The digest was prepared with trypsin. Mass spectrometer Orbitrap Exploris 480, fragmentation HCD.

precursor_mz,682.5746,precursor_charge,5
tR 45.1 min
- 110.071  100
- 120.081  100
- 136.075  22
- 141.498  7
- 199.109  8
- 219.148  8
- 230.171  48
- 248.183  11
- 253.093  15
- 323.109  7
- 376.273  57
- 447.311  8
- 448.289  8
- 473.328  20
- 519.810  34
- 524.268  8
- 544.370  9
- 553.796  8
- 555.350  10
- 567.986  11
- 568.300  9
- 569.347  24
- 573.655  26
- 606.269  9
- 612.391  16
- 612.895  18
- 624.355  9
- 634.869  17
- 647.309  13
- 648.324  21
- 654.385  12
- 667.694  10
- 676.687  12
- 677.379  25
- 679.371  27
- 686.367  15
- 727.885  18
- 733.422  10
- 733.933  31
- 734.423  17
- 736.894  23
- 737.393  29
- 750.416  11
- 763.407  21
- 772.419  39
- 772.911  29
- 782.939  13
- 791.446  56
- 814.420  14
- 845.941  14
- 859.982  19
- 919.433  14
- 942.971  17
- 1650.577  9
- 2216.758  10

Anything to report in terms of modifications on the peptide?
Affirmative: a TMT 6/10/11-plex tag on the N-terminus, a TMT 6/10/11-plex tag on K22 and a TMT 6/10/11-plex tag on K23.

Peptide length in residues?
The peptide has 23 residues.

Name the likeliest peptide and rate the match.
[+229.1629]-LVRPEVDVMCTAFHDNEETFLK[+229.1629]K[+229.1629] [fairly confident, 90%]

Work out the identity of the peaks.
110.07: immonium H, 120.08: immonium F, 230.17: intact tag, 253.09: int(HD), 376.27: y1, 519.81: b7(2+), 569.35: b8(2+), 573.66: y10(3+), 612.39: y6(2+), 612.90: y6(2+)+i, 634.87: b9(2+), 648.32: b15(3+), 686.37: b10(2+), 727.89: b11-H2O(2+), 733.93: y8(2+), 736.89: b11(2+), 737.39: b11(2+)+i, 763.41: b12-H2O(2+), 772.42: b12(2+), 782.94: y9-NH3(2+), 791.45: y9(2+), 845.94: b13(2+), 859.98: y10(2+)

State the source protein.
Albumin (ALB, P02768), residues 139 to 161.

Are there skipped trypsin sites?
Missed sites: 1, after K22.

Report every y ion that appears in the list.
y1, y6, y8, y9 and y10.